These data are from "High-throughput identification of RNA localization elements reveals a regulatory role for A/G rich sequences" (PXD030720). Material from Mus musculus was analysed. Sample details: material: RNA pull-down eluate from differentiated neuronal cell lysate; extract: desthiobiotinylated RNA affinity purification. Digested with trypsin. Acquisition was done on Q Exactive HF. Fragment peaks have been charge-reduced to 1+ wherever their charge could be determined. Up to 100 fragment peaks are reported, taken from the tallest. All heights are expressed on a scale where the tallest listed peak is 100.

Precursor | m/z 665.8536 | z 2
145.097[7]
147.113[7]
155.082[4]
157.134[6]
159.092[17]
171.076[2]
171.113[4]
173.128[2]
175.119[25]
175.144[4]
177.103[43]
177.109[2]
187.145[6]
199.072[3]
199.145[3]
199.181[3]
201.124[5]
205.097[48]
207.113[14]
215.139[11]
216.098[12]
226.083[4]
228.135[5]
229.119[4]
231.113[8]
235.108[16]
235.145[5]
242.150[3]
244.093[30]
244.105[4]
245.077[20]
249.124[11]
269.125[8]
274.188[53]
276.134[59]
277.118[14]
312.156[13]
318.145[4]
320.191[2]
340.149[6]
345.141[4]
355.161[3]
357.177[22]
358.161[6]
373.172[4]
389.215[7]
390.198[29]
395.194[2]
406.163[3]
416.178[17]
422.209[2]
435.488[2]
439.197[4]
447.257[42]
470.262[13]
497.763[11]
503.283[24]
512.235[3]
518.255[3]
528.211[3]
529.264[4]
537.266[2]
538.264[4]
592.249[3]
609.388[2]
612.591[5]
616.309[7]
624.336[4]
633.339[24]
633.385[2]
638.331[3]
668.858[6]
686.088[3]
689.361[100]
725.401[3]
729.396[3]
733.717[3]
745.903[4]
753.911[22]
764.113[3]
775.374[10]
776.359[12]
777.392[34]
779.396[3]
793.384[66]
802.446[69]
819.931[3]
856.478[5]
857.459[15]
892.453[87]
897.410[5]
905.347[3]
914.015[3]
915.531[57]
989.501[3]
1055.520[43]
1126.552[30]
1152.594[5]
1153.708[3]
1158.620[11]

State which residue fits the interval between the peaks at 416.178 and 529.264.
Between the peaks lies a gap of 113.086, matching leucine or isoleucine (L/I), for which the residue mass is 113.084.

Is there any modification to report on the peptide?
No.

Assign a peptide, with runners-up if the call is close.
ATNELIWLNEK
Probability correct: 99%

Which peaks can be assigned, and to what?
mz,ion
147.113,y1
390.198,y3
503.283,y4
689.361,y5
802.446,y6
915.531,y7
1158.620,y9
416.178,b4
529.264,b5
373.172,y3-NH3
155.082,b2-H2O
269.125,b3-H2O
512.235,b5-NH3
624.336,b6-H2O
145.097,a2
345.141,internal TNE
357.177,internal NEL
470.262,internal NELI
159.092,immonium W

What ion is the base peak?
The ion y5 gives the peak at m/z 689.361; it corresponds to the last 5 residues (WLNEK), charge 1+.

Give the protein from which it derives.
Dystonin (Dst, Q91ZU6), residues 708 to 718.